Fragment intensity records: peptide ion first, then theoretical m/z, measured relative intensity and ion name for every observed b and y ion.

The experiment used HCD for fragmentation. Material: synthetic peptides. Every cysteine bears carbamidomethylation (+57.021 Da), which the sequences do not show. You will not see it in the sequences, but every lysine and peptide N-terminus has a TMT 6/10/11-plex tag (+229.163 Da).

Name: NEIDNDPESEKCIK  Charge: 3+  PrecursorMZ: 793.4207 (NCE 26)
• 344.213 2% [b1]
• 376.276 4% [y1]
• 473.256 5% [b2]
• 489.360 1% [y2]
• 503.828 5% [y4(2+)]
• 568.349 1% [y5(2+)]
• 586.340 3% [b3]
• 611.865 9% [y6(2+)]
• 649.390 3% [y3]
• 701.367 11% [b4]
• 724.913 100% [y8(2+)]
• 782.426 2% [y9(2+)]
• 815.410 1% [b5]
• 839.448 10% [y10(2+)]
• 865.436 2% [b11(2+)]
• 896.961 3% [y11(2+)]
• 930.437 53% [b6]
• 945.451 1% [b12(2+)]
• 953.503 3% [y12(2+)]
• 1001.993 2% [b13(2+)]
• 1006.648 1% [y4]
• 1018.025 1% [y13(2+)]
• 1156.532 2% [b8]
• 1372.607 1% [b10]

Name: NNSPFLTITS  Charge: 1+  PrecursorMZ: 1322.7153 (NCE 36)
• 207.098 2% [y2]
• 344.213 47% [b1]
• 458.256 72% [b2]
• 545.288 100% [b3]
• 642.341 9% [b4]
• 789.409 71% [b5]
• 902.493 44% [b6]
• 1003.541 30% [b7]
• 1116.625 4% [b8]
• 1217.673 1% [b9]

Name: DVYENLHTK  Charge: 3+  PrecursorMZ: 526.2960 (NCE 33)
• 307.695 56% [y3(2+)]
• 345.197 6% [b1]
• 364.237 8% [y4(2+)]
• 376.276 32% [y1]
• 421.258 8% [y5(2+)]
• 444.266 12% [b2]
• 477.323 100% [y2]
• 485.780 2% [y6(2+)]
• 550.782 13% [b7(2+)]
• 567.311 1% [y7(2+)]
• 601.306 5% [b8(2+)]
• 607.329 13% [b3]
• 614.382 31% [y3]
• 616.845 1% [y8(2+)]
• 727.466 2% [y4]
• 736.371 16% [b4]
• 841.509 1% [y5]
• 850.414 34% [b5]
• 963.498 21% [b6]

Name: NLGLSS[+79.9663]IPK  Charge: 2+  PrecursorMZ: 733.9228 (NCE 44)
• 344.213 57% [b1]
• 376.276 32% [y1]
• 457.297 20% [b2]
• 473.328 100% [y2]
• 514.319 42% [b3]
• 586.413 4% [y3]
• 627.403 20% [b4]
• 714.435 8% [b5]

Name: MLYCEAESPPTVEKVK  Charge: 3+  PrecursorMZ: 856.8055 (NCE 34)
• 361.211 31% [b1]
• 376.276 23% [y1]
• 416.805 16% [y3(2+)]
• 474.295 30% [b2]
• 481.326 6% [y4(2+)]
• 530.860 6% [y5(2+)]
• 581.384 3% [y6(2+)]
• 629.910 13% [y7(2+)]
• 637.358 22% [b3]
• 678.437 100% [y8(2+)]
• 721.953 27% [y9(2+)]
• 786.474 6% [y10(2+)]
• 797.389 10% [b4]
• 821.993 9% [y11(2+)]
• 832.602 7% [y3]
• 886.514 3% [y12(2+)]
• 926.431 18% [b5]
• 961.645 10% [y4]
• 966.529 5% [y13(2+)]
• 997.468 12% [b6]
• 1047.536 4% [b14(2+)]
• 1048.061 8% [y14(2+)]
• 1060.713 3% [y5]
• 1097.070 3% [b15(2+)]
• 1104.603 3% [y15(2+)]
• 1126.511 15% [b7]
• 1161.761 3% [y6]
• 1213.543 17% [b8]
• 1258.813 11% [y7]
• 1355.866 8% [y8]
• 1442.898 1% [y9]

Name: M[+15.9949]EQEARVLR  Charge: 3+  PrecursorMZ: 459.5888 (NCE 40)
• 175.119 89% [y1]
• 272.190 2% [y4(2+)]
• 288.203 20% [y2]
• 307.708 100% [y5(2+)]
• 372.230 5% [y6(2+)]
• 377.206 5% [b1]
• 387.271 28% [y3]
• 436.259 19% [y7(2+)]
• 500.780 21% [y8(2+)]
• 506.248 4% [b2]
• 634.307 3% [b3]

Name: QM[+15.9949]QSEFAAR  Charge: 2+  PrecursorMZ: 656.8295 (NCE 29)
• 175.119 100% [y1]
• 358.229 75% [b1]
• 464.262 100% [y4]
• 849.397 100% [b5]
• 955.430 25% [y8]
• 1067.503 50% [b7]
• 1138.540 50% [b8]

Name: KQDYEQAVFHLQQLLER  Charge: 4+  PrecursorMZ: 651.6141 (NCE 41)
• 175.119 20% [y1]
• 294.218 1% [b1(2+)]
• 304.162 4% [y2]
• 358.247 2% [b2(2+)]
• 415.760 38% [b3(2+)]
• 417.246 5% [y3]
• 497.292 13% [b4(2+)]
• 518.799 5% [y8(2+)]
• 530.330 8% [y4]
• 561.813 35% [b5(2+)]
• 568.975 4% [b10(3+)]
• 587.428 1% [b1]
• 592.333 1% [y9(2+)]
• 606.670 2% [b11(3+)]
• 625.843 81% [b6(2+)]
• 649.356 3% [b12(3+)]
• 658.388 14% [y5]
• 661.361 100% [b7(2+)]
• 677.385 1% [y11(2+)]
• 710.895 42% [b8(2+)]
• 784.430 12% [b9(2+)]
• 786.447 25% [y6]
• 830.514 2% [b3]
• 852.959 1% [b10(2+)]
• 899.531 22% [y7]
• 1036.590 8% [y8]
• 1122.620 2% [b5]
• 1183.658 4% [y9]
• 1321.715 2% [b7]